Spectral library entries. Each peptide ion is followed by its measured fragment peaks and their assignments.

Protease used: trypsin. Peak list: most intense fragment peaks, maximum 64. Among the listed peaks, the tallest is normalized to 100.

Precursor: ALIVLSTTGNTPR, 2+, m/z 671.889
103.123 6
110.071 2
120.080 3
129.102 88
147.101 6
157.135 15 a(2)
159.089 1
174.160 57
183.056 3
185.138 46
201.123 2 LS internal
213.160 12 IV internal
227.175 2 LI internal
244.129 9
253.192 7
255.145 4 y(2)-NH3
272.172 6 y(2)
278.150 1
284.196 6
298.213 50 b(3)
341.182 13
369.286 8 a(4)
397.282 21 b(4)
480.247 5
508.256 10
526.265 8
544.283 19 y(5)
561.269 4
589.267 3
601.332 49
645.330 16 y(6)
728.370 3 y(7)-H2O
746.379 25 y(7)
789.384 4
797.391 9
833.410 100 y(8)
928.476 8 y(9)-H2O
946.495 84 y(9)
985.464 6
1027.553 5 y(10)-H2O
1045.564 52 y(10)
1144.607 4
1158.652 8 y(11)
Match probability: 0.99

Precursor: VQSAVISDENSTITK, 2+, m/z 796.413
103.123 10
117.102 22
127.083 31
129.101 100 y(1)-H2O
136.072 11
141.092 13
147.103 25
155.084 38
159.081 10
169.112 25
171.091 38
174.159 47
183.116 9
187.104 16
201.117 14
201.135 12
211.107 19 b(2)-NH3
213.122 12
217.108 8
219.136 23
226.119 29
228.134 45 b(2)
230.116 17
242.143 27
244.131 51
258.139 21
285.143 9
285.193 15
297.148 16
301.156 28
315.164 18 b(3)
339.184 12
351.186 9
368.192 26 b(4)-H2O
386.203 20 b(4)
396.189 10
485.272 12 b(5)
651.337 13
663.364 12 y(6)
667.340 13
732.295 19
739.352 13
751.382 9
778.384 18
792.401 12 y(7)
829.384 11
841.386 13
898.400 28
907.437 24 y(8)
931.435 10
976.459 9 y(9)-H2O
994.469 83 y(9)
1107.552 88 y(10)
1206.626 36 y(11)
1236.562 30
1277.654 20 y(12)
1315.548 12
1364.695 71 y(13)
1379.565 12
1474.718 12 y(14)-H2O
1510.823 10
1572.764 22
1702.769 13
1718.799 11
Match probability: 0.99

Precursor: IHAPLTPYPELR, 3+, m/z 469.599
103.123 3
110.071 7 imm(H)
120.081 8
129.102 25
136.076 7 imm(Y)
141.102 8
147.113 7
158.092 3 y(1)-NH3
166.061 6
169.104 7
171.148 41
175.119 11 y(1)
183.150 3 PL-CO internal
197.128 2
199.140 16
204.135 4
211.143 3 PL internal
227.104 8 PE internal
231.133 3
233.128 23 PY-CO internal
244.166 27
247.122 3
251.151 23 b(2)
261.123 4 PY internal
271.176 3 y(2)-NH3
288.203 25 y(2)
294.185 8
306.170 2
312.175 3
317.189 3 b(6)^2
322.188 36 b(3)
334.151 11
340.186 4 PEL internal
357.234 4
365.211 5
369.176 4
381.239 2
399.249 25
417.247 6 y(3)
419.243 4 b(4)
424.205 3
453.207 9
466.428 4
482.261 3
497.272 9 y(4)-NH3
500.269 3
504.326 3
504.329 3 a(5)
514.299 100 y(4)
532.326 15 b(5)
573.324 6
589.348 7
615.361 24 b(6)-H2O
629.395 4
633.372 16 b(6)
677.360 14 y(5)
684.420 5
743.429 50
770.410 6
773.376 5
774.415 35 y(6)
841.467 12
921.511 3
941.462 84
Match probability: 0.99

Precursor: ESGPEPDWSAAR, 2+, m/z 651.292
102.056 7 a(1)
103.131 2
110.071 16
112.065 2
116.069 2
120.081 7
127.087 10
129.100 33
136.073 5
147.101 9
155.084 14
159.086 4
169.117 2
171.095 8
181.069 4
183.133 3
185.120 3
187.097 5
199.101 11
201.124 3
213.087 3
217.101 5
223.154 5
227.106 16
232.140 5
240.121 2
242.153 6
244.134 6
246.157 2 y(2)
251.138 4
256.130 4
258.133 2
268.130 2
274.150 2
284.124 12 GPE internal
285.187 5
317.185 3
325.154 3
338.152 6
349.231 8
353.145 3 b(4)-H2O
359.029 3
404.225 7 y(4)
533.234 5
590.307 19 y(5)
633.317 3
705.331 8 y(6)
752.364 3
802.385 100 y(7)
834.330 5
851.436 6
913.419 9 y(8)-H2O
931.428 8 y(8)
945.376 2
1010.472 5 y(9)-H2O
1028.483 7 y(9)
1085.500 8 y(10)
1085.504 3
1100.429 4
1149.586 2
1166.600 3
1184.613 3
1202.634 5
1220.656 5
Match probability: 0.99